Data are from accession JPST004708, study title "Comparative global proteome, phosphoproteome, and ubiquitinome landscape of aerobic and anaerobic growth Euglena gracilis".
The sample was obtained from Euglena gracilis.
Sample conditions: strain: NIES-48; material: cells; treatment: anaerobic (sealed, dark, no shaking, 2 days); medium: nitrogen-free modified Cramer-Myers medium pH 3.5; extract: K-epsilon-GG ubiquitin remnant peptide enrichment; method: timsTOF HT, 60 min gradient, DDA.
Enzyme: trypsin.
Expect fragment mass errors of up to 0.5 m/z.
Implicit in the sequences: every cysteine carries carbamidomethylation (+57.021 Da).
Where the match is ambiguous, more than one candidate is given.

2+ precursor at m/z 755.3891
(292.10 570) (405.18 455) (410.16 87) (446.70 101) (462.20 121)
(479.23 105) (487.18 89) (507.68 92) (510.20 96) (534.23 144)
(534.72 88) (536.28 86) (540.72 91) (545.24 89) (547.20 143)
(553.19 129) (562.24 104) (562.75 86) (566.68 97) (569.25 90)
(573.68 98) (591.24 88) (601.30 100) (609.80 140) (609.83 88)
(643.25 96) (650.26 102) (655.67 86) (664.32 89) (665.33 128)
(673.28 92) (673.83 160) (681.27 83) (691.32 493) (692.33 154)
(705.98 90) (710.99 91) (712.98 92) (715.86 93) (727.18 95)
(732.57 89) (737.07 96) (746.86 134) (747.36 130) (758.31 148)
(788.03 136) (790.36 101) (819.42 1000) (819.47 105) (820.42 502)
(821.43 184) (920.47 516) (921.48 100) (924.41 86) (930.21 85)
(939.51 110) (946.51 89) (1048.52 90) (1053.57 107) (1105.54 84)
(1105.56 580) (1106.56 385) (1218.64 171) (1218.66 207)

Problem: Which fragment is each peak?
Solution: 534.23 [y4], 819.42 [y7 +PST], 410.16 [y7^2], 920.47 [y8 +T], 1048.52 [y9 +Q], 1105.56 [y10 +G], 1218.66 [y11 +I], 609.80 [y11^2], 673.83 [y12^2 +Q], 292.10 [b2 +YQ], 405.18 [b3 +I], 462.20 [b4 +G], 691.32 [b6 +QT], 673.28 [b6-18], 562.24 [a5], 692.33 [b6 isotope], 921.48 [y8 isotope], 1106.56 [y10 isotope]

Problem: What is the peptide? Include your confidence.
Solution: YQIGQTPSTLM[Oxidation]VR - secure

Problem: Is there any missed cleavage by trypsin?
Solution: No missed cleavages.